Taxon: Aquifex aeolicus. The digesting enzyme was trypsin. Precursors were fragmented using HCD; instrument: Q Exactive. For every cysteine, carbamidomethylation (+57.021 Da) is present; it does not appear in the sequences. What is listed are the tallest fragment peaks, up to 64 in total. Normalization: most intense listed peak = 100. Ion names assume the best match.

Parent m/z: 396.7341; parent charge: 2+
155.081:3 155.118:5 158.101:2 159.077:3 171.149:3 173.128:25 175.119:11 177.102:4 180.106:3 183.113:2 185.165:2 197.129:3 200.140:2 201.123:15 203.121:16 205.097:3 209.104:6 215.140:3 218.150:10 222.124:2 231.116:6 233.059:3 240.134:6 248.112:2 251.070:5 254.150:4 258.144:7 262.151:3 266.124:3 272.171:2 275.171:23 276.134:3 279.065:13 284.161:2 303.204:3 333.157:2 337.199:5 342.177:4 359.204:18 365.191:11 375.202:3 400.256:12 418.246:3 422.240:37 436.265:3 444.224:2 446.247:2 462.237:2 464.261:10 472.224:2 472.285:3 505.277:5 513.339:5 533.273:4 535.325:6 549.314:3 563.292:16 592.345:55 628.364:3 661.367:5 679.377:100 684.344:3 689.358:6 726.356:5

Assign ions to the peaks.
ion	m/z
a2	173.128
int. FG-CO	177.102
b2-H2O	183.113
y2-H2O	200.140
b2	201.123
int. FG	205.097
y2	218.150
b3-H2O	240.134
b3	258.144
y3	275.171
int. FGA	276.134
int. GIFG	375.202
y4	422.240
y5	535.325
y6	592.345
y7-H2O	661.367
y7	679.377

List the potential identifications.
1. LSGIFGAK (prob. 99%)
Apparently also in the isolation window: HAGVVYGFPSR, charge 3, m/z 397.21; its peaks: y1 175.119, b2 209.104, y2 262.151, b3 266.124, y3 359.204, b4 365.191, b5 464.261, y5 563.292, b7 684.344, y6 726.356